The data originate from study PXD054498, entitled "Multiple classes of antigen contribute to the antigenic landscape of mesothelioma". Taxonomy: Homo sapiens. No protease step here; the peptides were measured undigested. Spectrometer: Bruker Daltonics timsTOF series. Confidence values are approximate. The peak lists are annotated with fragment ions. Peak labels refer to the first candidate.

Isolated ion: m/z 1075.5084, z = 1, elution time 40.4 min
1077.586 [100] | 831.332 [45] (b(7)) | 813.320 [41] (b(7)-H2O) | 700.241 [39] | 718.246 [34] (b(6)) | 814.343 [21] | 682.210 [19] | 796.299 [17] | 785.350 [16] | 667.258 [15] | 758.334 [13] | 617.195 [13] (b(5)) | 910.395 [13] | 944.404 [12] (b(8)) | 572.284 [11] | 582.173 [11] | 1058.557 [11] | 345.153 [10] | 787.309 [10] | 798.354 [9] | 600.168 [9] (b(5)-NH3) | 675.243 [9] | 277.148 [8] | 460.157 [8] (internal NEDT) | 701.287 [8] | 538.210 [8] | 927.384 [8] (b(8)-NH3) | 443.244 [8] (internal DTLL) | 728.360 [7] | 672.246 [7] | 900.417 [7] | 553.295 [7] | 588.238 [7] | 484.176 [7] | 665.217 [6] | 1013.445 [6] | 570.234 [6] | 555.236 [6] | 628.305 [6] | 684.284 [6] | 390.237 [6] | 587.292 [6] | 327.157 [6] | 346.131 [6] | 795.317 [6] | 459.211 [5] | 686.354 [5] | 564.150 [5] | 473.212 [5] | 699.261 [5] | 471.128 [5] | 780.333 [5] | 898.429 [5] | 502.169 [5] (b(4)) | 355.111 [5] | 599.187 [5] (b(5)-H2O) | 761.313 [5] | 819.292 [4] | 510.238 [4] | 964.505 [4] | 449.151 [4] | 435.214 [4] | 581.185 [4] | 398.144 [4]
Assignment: EENEDTLLL (prob. 99%)
Modified residues: none
Elemental formula: C45H74N10O20
Protein match: Intermediate filament family orphan 2 (IFFO2, Q5TF58)
Residues: 384-392
Taxon: Homo sapiens
Observed mass: 1074.501 Da